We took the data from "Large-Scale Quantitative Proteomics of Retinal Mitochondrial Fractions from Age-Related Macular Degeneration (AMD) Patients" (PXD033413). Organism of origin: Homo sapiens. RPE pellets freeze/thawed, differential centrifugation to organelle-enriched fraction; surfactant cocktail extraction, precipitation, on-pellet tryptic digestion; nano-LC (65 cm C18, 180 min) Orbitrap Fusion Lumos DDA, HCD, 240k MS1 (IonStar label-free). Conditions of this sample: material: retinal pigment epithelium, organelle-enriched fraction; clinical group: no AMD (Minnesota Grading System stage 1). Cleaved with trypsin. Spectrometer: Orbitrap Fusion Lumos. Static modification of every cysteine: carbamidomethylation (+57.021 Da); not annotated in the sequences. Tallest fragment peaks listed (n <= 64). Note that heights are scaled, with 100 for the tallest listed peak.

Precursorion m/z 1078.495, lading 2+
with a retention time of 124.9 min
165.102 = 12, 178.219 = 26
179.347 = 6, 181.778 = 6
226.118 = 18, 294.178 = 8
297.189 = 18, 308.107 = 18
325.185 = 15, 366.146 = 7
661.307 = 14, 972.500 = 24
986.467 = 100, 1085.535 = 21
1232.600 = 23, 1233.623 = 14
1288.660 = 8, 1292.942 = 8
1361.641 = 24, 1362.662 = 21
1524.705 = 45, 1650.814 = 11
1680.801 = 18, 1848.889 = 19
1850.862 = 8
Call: FCPAGVYEFVPVEQGD(-h2o)GFR (prob. 0.35)
Measured neutral mass: 2154.975 Da
Matched peaks: 986.47: y(9), 1524.71: y(13), 1361.64: y(12), 1232.60: y(11), 1085.54: y(10), 1848.89: y(17), 308.11: b(2), 226.12: internal-PAG, 325.19: internal-PAGV, 661.31: y(6)